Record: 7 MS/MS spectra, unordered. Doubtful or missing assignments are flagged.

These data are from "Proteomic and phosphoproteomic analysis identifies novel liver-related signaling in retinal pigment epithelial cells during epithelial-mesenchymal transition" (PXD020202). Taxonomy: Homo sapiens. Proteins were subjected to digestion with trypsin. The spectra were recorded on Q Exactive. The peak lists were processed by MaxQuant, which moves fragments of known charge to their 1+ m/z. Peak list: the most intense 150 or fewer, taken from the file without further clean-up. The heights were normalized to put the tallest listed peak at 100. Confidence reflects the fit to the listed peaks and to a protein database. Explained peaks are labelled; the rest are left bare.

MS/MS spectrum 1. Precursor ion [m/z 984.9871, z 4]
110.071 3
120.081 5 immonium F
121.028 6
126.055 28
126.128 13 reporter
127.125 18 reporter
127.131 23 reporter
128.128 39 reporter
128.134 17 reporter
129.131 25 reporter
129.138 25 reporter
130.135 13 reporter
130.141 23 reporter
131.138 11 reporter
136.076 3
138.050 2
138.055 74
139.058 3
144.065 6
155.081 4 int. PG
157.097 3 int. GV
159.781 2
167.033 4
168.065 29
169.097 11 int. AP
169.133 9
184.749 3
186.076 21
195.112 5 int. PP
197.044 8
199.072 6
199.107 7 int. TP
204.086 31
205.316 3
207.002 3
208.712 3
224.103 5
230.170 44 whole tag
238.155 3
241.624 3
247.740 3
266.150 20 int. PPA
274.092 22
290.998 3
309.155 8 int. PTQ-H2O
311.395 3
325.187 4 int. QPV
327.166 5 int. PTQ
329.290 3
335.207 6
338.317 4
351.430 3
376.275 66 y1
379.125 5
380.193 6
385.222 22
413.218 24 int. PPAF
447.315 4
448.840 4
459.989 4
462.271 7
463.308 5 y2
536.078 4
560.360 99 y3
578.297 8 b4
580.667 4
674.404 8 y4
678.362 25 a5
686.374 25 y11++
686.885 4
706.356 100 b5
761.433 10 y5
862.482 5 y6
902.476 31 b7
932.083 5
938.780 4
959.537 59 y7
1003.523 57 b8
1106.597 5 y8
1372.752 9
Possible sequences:
- [+229.1629]-SSSSQPVTPVS[+79.9663]PVWS[+79.9663]PGVAPTQPPAFPTSNPSK[+229.1629]: 0.75
- [+229.1629]-SSSSQPVTPVS[+79.9663]PVWSPGVAPT[+79.9663]QPPAFPTSNPSK[+229.1629]: 0.10
The peaks do not settle the modification site.
Source protein: Synaptopodin-2 (SYNPO2, Q9UMS6)

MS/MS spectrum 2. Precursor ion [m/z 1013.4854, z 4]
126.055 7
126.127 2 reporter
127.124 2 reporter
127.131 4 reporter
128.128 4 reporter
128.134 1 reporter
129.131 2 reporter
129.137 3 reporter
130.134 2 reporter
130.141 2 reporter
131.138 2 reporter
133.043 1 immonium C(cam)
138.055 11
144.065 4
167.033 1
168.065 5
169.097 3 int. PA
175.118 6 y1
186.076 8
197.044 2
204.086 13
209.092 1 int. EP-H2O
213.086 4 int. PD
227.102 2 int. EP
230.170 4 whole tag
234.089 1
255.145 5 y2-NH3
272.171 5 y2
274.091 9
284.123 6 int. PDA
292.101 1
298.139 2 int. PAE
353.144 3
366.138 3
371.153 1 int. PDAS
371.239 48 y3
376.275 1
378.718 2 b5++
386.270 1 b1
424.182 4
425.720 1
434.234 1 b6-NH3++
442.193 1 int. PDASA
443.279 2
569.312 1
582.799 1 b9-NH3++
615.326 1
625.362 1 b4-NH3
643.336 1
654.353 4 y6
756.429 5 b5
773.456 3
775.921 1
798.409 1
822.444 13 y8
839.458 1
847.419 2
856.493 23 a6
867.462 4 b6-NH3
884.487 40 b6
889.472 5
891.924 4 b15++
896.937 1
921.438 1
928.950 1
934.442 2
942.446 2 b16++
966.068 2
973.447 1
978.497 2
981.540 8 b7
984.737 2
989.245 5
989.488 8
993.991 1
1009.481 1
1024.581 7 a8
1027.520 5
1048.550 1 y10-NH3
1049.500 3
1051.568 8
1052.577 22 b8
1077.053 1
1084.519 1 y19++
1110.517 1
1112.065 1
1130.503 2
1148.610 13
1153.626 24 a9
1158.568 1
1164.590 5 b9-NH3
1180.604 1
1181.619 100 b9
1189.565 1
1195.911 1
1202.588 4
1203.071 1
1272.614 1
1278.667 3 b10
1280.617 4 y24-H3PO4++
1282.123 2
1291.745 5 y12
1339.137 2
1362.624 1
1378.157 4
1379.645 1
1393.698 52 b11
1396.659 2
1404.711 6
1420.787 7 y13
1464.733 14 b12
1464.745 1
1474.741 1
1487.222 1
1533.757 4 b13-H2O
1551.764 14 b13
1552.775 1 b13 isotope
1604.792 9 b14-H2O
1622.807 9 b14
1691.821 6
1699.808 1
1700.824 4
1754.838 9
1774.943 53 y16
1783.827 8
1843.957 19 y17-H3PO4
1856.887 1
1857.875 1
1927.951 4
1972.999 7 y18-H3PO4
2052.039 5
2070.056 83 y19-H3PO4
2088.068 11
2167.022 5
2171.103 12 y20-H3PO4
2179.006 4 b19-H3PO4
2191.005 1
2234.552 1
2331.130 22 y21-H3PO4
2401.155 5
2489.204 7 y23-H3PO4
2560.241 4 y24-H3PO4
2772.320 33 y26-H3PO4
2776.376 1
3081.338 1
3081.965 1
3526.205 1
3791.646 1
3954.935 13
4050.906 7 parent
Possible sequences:
- [+229.1629]-RAGQNQPAEPDASAC[+57.0215]TPES[+79.9663]PQEELLSRPAPADVPR: 0.98
Chemical formula: C163[13C]4H270N50[15N]O62PS
Calculated mass: 4049.9105 Da
Matched intensity: 74%
Source protein: Junctional cadherin 5-associated protein (JCAD, Q9P266)
Order not fixed by the main ion series: A2-N5, P17-S19, P20-E22, L24-R27, P28-A29, P30-D32

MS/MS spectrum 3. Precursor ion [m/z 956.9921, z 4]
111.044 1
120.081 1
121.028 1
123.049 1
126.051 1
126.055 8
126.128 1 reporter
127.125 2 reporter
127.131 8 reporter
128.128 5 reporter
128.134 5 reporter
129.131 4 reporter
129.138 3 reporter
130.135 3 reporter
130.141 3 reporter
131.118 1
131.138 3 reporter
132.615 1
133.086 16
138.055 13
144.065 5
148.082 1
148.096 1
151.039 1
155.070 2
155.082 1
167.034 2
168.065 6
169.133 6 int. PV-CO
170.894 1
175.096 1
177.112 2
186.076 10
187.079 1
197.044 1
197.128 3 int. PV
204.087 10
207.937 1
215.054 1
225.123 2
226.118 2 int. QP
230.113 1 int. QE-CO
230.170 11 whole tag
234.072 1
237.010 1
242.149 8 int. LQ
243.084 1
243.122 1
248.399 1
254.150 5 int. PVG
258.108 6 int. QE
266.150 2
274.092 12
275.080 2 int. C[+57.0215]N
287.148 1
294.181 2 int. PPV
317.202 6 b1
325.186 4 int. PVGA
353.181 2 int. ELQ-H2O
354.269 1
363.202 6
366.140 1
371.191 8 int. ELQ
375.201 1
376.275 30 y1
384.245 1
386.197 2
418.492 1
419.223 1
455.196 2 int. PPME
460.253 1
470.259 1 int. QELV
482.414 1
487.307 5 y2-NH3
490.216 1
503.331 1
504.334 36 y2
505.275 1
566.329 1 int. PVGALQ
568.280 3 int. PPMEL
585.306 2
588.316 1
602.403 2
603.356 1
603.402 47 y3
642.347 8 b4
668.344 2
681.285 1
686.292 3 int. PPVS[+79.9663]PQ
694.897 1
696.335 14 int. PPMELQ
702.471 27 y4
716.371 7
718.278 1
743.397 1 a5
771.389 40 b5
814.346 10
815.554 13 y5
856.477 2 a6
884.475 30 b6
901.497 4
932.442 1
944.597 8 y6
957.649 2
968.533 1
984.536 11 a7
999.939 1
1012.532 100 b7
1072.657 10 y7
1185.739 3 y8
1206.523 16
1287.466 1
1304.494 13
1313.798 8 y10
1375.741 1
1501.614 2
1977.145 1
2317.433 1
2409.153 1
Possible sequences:
- [+229.1629]-SPPMELQPPVS[+79.9663]PQQSEC[+57.0215]NPVGALQELVVQK[+229.1629]: 0.75
- [+229.1629]-SPPMELQPPVSPQQS[+79.9663]EC[+57.0215]NPVGALQELVVQK[+229.1629]: 0.15
The peaks do not settle the modification site.
Source protein: RISC-loading complex subunit TARBP2 (TARBP2, Q15633)

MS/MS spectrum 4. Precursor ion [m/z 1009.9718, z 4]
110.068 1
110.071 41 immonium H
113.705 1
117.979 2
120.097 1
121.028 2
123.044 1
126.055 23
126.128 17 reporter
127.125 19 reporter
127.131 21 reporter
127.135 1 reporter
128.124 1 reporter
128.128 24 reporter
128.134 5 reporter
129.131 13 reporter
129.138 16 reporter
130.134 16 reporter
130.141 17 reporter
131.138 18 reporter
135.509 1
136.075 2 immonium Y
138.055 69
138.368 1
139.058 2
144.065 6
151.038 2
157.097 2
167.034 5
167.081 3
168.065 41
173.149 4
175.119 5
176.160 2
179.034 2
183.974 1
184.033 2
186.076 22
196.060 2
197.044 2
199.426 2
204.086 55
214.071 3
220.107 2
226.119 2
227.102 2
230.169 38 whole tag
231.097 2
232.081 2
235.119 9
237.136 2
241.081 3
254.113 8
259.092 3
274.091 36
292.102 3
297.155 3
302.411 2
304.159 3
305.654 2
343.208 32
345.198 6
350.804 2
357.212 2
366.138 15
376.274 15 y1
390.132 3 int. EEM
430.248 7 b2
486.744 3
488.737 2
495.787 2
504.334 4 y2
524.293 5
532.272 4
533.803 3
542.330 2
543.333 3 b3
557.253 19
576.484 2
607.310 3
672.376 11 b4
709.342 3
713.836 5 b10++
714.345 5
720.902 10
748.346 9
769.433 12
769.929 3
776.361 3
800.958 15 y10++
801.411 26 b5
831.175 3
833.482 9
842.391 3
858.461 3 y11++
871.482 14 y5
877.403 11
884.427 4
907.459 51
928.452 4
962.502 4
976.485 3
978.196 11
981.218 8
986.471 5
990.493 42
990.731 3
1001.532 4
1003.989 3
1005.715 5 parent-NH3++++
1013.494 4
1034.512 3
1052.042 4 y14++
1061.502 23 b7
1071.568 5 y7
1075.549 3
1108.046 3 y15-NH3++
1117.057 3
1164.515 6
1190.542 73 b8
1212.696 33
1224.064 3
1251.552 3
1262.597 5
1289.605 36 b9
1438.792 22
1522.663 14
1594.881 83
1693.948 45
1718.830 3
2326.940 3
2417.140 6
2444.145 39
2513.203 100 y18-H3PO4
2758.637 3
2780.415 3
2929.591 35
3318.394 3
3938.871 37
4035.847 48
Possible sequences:
- [+229.1629]-AELEEMEEVHPS[+79.9663]DEEEEDATK[+229.1629]AEGFYQK[+229.1629]: 0.99
Chemical formula: C162[13C]12H266N36[15N]3O66PS
Calculated mass: 4035.8429 Da
Matched intensity: 36%
Source protein: Microtubule-associated protein 1A (MAP1A, P78559)
Order not fixed by the main ion series: A1-E2, M6-E7, P11-E14, A19-K21, A22-E23, G24-Y26

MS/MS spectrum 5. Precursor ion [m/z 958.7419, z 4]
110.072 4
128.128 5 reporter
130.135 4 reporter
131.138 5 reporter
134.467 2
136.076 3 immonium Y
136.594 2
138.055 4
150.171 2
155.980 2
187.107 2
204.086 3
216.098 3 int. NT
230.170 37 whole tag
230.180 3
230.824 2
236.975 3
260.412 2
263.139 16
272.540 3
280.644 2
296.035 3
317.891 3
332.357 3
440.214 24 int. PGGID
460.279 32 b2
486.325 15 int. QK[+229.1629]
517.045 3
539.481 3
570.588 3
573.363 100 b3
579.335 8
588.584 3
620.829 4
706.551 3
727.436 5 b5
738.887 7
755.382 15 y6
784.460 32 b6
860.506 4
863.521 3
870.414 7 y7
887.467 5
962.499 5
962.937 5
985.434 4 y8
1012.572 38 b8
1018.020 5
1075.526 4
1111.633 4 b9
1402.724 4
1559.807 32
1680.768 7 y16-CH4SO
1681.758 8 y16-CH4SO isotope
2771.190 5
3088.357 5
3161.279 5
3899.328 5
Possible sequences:
- [+229.1629]-MVIPGGIDVNTYLQK[+229.1629]PSQGM[+15.9949]TAADDFFQGTR: 0.90
Chemical formula: C163[13C]8H269N41[15N]2O52S2
Calculated mass: 3830.9377 Da
Matched intensity: 66%
Source protein: Dihydropyrimidinase-related protein 1 (CRMP1, Q14194)
Order not fixed by the main ion series: M1-V2, P4-G5, I7-D8, N10-A23, F26-R31

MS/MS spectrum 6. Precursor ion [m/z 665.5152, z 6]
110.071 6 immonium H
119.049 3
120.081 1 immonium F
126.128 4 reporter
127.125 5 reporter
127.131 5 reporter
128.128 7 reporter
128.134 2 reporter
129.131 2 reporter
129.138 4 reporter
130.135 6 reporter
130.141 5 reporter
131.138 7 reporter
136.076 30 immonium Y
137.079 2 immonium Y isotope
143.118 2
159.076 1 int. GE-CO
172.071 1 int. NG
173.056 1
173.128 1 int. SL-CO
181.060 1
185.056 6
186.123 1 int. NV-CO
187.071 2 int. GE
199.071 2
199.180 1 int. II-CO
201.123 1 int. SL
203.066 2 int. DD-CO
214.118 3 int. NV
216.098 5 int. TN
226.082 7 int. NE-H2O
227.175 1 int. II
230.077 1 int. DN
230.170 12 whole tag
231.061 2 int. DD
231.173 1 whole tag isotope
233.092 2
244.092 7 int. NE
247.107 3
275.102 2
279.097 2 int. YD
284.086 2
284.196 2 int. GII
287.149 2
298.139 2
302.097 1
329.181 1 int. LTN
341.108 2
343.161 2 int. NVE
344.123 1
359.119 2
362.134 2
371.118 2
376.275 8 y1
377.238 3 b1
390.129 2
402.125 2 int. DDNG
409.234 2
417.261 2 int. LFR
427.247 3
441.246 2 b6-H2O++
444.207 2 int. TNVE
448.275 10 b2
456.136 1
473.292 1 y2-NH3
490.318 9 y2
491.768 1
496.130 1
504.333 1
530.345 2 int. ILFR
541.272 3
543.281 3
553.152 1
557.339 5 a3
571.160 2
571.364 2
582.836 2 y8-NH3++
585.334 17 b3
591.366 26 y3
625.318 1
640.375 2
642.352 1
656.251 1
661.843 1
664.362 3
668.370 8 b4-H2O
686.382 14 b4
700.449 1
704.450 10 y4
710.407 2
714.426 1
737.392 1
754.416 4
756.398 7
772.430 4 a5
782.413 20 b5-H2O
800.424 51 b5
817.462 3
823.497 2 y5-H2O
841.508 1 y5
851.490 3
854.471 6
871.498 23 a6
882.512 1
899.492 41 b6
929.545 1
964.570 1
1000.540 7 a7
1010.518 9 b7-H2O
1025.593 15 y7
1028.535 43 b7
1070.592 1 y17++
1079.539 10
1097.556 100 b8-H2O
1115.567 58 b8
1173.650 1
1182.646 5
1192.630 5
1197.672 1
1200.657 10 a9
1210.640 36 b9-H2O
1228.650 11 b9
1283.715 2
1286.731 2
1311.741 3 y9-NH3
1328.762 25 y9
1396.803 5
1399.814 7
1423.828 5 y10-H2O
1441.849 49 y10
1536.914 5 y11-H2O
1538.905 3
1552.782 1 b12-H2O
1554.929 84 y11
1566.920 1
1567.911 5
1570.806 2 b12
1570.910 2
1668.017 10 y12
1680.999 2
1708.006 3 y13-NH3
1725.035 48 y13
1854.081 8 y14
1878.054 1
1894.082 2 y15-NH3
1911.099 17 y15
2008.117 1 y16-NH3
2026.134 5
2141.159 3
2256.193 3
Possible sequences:
- [+229.1629]-FAHTNVESLVNEYDDNGEGIILFRPSHLTNK[+229.1629]: 0.99
Chemical formula: C172[13C]8H277N45[15N]2O55
Calculated mass: 3987.0532 Da
Matched intensity: 86%
Source protein: Protein disulfide-isomerase A3 (PDIA3, P30101)
Order not fixed by the main ion series: V10-E12, Y13-D14, D15-N16, F23-R24, P25-S26

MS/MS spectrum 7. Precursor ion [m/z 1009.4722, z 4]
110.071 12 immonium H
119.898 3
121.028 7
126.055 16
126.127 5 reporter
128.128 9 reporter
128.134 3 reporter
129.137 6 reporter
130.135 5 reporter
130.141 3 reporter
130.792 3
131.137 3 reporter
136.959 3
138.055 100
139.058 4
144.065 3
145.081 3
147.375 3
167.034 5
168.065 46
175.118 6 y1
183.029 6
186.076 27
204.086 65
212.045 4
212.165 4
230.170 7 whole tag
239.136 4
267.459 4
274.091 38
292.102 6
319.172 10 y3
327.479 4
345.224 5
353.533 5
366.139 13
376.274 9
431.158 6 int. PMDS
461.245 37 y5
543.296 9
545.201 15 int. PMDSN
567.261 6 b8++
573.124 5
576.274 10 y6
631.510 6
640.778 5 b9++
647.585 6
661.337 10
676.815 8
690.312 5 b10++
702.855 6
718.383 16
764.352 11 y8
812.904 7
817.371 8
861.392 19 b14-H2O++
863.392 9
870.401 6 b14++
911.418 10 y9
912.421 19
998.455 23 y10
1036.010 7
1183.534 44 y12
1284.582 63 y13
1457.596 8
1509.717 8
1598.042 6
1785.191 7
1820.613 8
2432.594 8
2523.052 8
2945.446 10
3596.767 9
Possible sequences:
- [+229.1629]-STST[+79.9663]PNVHM[+15.9949]VSTTAPMDSNLIQLTGQSFSTDAAGSR: 0.60
- [+229.1629]-STS[+79.9663]TPNVHM[+15.9949]VSTTAPMDSNLIQLTGQSFSTDAAGSR: 0.15
- [+229.1629]-S[+79.9663]TSTPNVHM[+15.9949]VSTTAPMDSNLIQLTGQSFSTDAAGSR: 0.10
The peaks do not settle the modification site.
Source protein: Serine/threonine-protein kinase A-Raf (ARAF, P10398)